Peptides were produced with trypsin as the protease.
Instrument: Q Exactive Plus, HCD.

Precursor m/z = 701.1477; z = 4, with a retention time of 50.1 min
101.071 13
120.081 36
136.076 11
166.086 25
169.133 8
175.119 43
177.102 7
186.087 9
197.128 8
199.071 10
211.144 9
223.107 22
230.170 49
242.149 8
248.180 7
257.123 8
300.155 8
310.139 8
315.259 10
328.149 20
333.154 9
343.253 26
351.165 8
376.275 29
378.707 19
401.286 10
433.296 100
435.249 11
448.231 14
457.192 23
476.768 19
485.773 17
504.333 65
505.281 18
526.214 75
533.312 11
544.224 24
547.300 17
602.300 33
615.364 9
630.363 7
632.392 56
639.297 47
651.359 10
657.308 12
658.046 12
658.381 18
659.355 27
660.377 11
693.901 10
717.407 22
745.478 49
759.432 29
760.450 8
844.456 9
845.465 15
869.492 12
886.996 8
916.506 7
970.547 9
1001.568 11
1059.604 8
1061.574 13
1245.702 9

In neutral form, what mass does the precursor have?
Result 2800.562 Da; calc: (m/z − 1.00728) × 4.

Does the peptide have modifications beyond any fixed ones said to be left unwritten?
Yes (a TMT 6/10/11-plex tag on the N-terminus and a TMT 6/10/11-plex tag on K10).

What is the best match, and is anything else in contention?
1) [TMT6plex]-LDATVDTTNK[TMT6plex]PSALAQGLVAAMR (99%)

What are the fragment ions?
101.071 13 immonium Q
120.081 36 none
136.076 11 none
166.086 25 none
169.133 8 none
175.119 43 y1+
177.102 7 none
186.087 9 none
197.128 8 none
199.071 10 none
211.144 9 none
223.107 22 none
230.170 49 intact tag
242.149 8 none
248.180 7 none
257.123 8 none
300.155 8 none
310.139 8 none
315.259 10 a1+
328.149 20 none
333.154 9 none
343.253 26 b1+
351.165 8 none
376.275 29 none
378.707 19 none
401.286 10 none
433.296 100 none
435.249 11 none
448.231 14 y4+
457.192 23 none
476.768 19 none
485.773 17 none
504.333 65 none
505.281 18 none
526.214 75 none
533.312 11 none
544.224 24 none
547.300 17 y5+
602.300 33 none
615.364 9 none
630.363 7 b4+
632.392 56 none
639.297 47 none
651.359 10 none
657.308 12 none
658.046 12 none
658.381 18 none
659.355 27 none
660.377 11 y6+
693.901 10 none
717.407 22 y7+
745.478 49 none
759.432 29 b10++
760.450 8 none
844.456 9 b6+
845.465 15 y8+
869.492 12 y15-H2O++
886.996 8 b13++
916.506 7 y9+
970.547 9 b15-NH3++
1001.568 11 none
1059.604 8 none
1061.574 13 none
1245.702 9 none

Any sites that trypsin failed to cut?
Missed sites: 0.

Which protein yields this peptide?
Flavocytochrome c (E8L03_01555, A0ABX6NBZ4), residues 230 to 252; it is shared, with other genes numbering 1.

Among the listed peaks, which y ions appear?
y1, y4, y5, y6, y7, y8 and y9.

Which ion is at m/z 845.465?
Ion: y8+. m/z: 845.465. Corresponds to the last 8 residues (QGLVAAMR), charge 1+.